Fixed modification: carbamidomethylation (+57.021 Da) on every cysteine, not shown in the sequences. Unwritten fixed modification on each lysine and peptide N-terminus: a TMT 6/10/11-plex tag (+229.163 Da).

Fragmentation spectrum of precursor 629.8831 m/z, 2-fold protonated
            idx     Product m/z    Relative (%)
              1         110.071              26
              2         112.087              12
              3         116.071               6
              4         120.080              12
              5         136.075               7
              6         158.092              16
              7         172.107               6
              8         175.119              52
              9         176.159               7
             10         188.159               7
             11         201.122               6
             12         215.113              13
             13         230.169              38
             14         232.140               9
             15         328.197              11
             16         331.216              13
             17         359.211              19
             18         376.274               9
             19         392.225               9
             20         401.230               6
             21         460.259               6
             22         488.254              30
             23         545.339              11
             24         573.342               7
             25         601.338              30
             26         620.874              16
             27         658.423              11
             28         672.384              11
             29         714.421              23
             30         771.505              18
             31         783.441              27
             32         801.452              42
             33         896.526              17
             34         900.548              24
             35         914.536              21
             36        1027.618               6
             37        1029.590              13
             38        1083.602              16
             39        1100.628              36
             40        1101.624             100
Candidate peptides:
* EEIISLLGR (prob. 0.99)
Molecular formula: C53[13C]4H100N13[15N]O17; Error: +1.7 ppm; Explained intensity: 64%; Cleavages seen: 8 of 8; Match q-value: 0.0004; Source protein: Myosin VIIa (NEMVEDRAFT_v1g162932, A7RUQ0); Neutral mass: 1257.752 Da; Order taken from the database: none
Explained peaks: y1+ (175.12), y2+ (232.14), y5+ (545.34), y6+ (658.42), y7+ (771.51), y8+ (900.55), b1+ (359.21), b2+ (488.25), b3+ (601.34), b4+ (714.42), b5+ (801.45), b6+ (914.54), b7+ (1027.62), y1-NH3+ (158.09), y2-NH3+ (215.11), y3-NH3+ (328.20), b5-H2O+ (783.44), b6-H2O+ (896.53), a1+ (331.22), a2+ (460.26), a3+ (573.34), precursor-H2O++ (620.87), internal IS (201.12), Imm-R-NH3 (112.09), intact tag (230.17)

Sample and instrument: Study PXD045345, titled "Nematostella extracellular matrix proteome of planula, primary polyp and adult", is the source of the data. Derived from Nematostella vectensis. Conditions of this sample: material: decellularized mesoglea (extracellular matrix). The proteins had been digested by trypsin. Data were collected on Q Exactive.